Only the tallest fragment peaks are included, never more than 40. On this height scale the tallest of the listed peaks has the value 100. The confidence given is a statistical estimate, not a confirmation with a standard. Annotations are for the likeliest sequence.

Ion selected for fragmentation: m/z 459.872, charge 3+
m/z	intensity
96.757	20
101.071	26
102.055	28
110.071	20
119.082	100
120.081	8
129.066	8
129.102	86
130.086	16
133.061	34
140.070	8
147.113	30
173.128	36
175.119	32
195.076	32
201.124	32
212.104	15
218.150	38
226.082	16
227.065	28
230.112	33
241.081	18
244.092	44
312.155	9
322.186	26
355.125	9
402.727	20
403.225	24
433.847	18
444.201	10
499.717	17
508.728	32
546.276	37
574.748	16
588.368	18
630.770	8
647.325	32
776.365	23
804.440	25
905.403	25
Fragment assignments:
- y1, 175.119
- y2, 322.186
- y4, 546.276
- y5, 647.325
- y6, 776.365
- y7, 905.403
- y9 2+, 574.748
- b2, 230.112
- y7-H2O 2+, 444.201
- y8-NH3 2+, 508.728
- b2-H2O, 212.104
- immonium Q, 101.071
- immonium E, 102.055
- immonium H, 110.071
- immonium F, 120.081
Possible peptides:
#1 TQDQEETSHFR (confident)
Formula: C56H84N18O23
Theoretical neutral mass: 1376.5957 Da
Share of listed intensity explained: 34%
Backbone bonds with an ion: 7 of 10
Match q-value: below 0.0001
From protein: U2 snRNP-associated SURP motif-containing protein (TRIADDRAFT_51296, B3RIF0)
Protein positions: 608-618
Measured neutral mass: 1376.594 Da

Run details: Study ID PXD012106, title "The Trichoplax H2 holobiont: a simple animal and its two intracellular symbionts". Taxon: Trichoplax sp. H2. Recorded for this sample: material: whole animals. Cleavage enzyme: trypsin. Acquired on Q Exactive with HCD.